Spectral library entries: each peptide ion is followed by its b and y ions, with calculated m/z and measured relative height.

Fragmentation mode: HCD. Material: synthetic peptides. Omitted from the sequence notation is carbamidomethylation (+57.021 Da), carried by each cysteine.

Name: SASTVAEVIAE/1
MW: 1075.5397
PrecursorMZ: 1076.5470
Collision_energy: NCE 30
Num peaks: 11
148.06 9 y1
159.08 9 b2
219.10 16 y2
246.11 9 b3
332.18 10 y3
347.16 13 b4
446.22 41 b5
517.26 43 b6
646.30 100 b7
745.37 60 b8
858.46 10 b9

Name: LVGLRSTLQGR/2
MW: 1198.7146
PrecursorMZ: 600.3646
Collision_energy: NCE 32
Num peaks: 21
175.12 88 y1
213.16 76 b2
232.14 24 y2
270.18 55 b3
360.20 14 y3
383.27 10 b4
409.24 10 y7^2
465.78 7 y8^2
473.28 26 y4
494.29 26 y9^2
513.31 5 b10^2
539.37 33 b5
543.82 19 y10^2
574.33 36 y5
626.40 7 b6
661.36 100 y6
727.45 21 b7
840.53 45 b8
968.59 45 b9
987.57 7 y9
1025.61 50 b10

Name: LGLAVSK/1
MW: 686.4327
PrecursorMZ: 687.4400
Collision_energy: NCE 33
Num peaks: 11
147.11 15 y1
171.11 13 b2
234.14 60 y2
284.20 85 b3
333.21 58 y3
355.23 100 b4
404.25 38 y4
454.30 21 b5
517.33 12 y5
541.33 6 b6
574.36 10 y6

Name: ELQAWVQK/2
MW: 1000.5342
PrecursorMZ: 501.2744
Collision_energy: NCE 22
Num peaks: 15
147.11 25 y1
243.13 18 b2
275.17 19 y2
316.18 3 y5^2
374.24 50 y3
380.21 32 y6^2
436.75 7 y7^2
442.23 3 b4
560.32 67 y4
628.31 1 b5
631.36 100 y5
727.38 3 b6
759.41 60 y6
855.44 3 b7
872.50 1 y7

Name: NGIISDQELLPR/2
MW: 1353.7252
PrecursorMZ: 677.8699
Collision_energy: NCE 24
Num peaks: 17
172.07 26 b2
175.12 3 y1
272.17 58 y2
285.16 88 b3
385.26 18 y3
398.24 16 b4
485.27 2 b5
498.34 8 y4
535.80 6 y9^2
627.38 3 y5
755.44 8 y6
857.40 6 b8
870.47 16 y7
957.50 82 y8
970.48 8 b9
1070.58 100 y9
1083.57 6 b10

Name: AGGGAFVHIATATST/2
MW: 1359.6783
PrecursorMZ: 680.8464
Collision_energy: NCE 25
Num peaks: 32
120.07 27 y1
129.07 5 b2
186.09 4 b3
207.10 100 y2
243.11 14 b4
308.15 36 y3
314.15 23 b5
379.18 9 y4
441.24 4 b10^2
461.21 14 b6
480.23 14 y5
491.76 22 b11^2
524.28 5 y10^2
527.28 21 b12^2
551.27 7 y6
559.80 9 y11^2
560.28 18 b7
577.80 49 b13^2
616.82 3 y13^2
621.32 26 b14^2
664.35 5 y7
697.34 15 b8
801.41 12 y8
810.43 29 b9
881.46 50 b10
900.48 10 y9
982.51 32 b11
1047.55 14 y10
1053.55 56 b12
1118.58 3 y11
1154.60 58 b13
1241.63 4 b14

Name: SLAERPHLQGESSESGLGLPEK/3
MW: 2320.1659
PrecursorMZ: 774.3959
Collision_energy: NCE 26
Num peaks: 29
147.11 9 y1
201.12 18 b2
373.21 100 y3
396.21 9 b7^2
452.75 18 b8^2
516.78 45 b9^2
543.31 9 y5
545.29 18 b10^2
557.30 9 b5
609.81 45 b11^2
653.33 27 b12^2
761.37 27 b14^2
765.89 18 y15^2
791.42 36 b7
800.45 27 y8
804.88 18 b15^2
833.40 18 b16^2
882.94 9 y17^2
889.94 18 b17^2
904.50 27 b8
918.45 55 b18^2
929.49 9 y9
960.99 18 y18^2
974.99 55 b19^2
1016.53 18 y10
1025.51 18 y19^2
1061.03 64 y20^2
1103.56 27 y11
1289.62 27 y13

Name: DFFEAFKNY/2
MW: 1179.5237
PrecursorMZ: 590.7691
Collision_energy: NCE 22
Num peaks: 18
182.08 45 y1
263.10 100 b2
296.12 33 y2
410.17 45 b3
424.22 35 y3
443.21 2 b7^2
459.72 83 y7^2
500.23 6 b8^2
533.26 5 y8^2
539.21 30 b4
571.29 54 y4
610.25 34 b5
642.32 75 y5
757.32 25 b6
771.37 80 y6
885.41 10 b7
918.44 84 y7
999.46 30 b8

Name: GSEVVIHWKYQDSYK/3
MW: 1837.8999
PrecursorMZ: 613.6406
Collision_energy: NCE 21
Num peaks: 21
145.06 14 b2
147.11 2 y1
274.10 17 b3
373.17 19 b4
397.21 11 y3
466.23 4 y7^2
472.24 9 b5
518.78 1 b9^2
559.27 19 y8^2
600.31 5 b10^2
627.80 25 y9^2
640.29 4 y5
684.34 42 y10^2
721.86 14 b12^2
733.88 100 y11^2
783.41 93 y12^2
803.36 10 y6
846.90 6 b14^2
847.93 70 y13^2
908.46 1 b8
1117.53 1 y8

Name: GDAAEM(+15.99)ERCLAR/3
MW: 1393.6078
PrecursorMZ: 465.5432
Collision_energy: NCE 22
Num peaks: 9
173.06 17 b2
244.09 13 b3
315.13 4 b4
338.19 2 y5^2
402.71 3 y6^2
476.23 12 y7^2
540.75 94 y8^2
576.27 86 y9^2
611.79 100 y10^2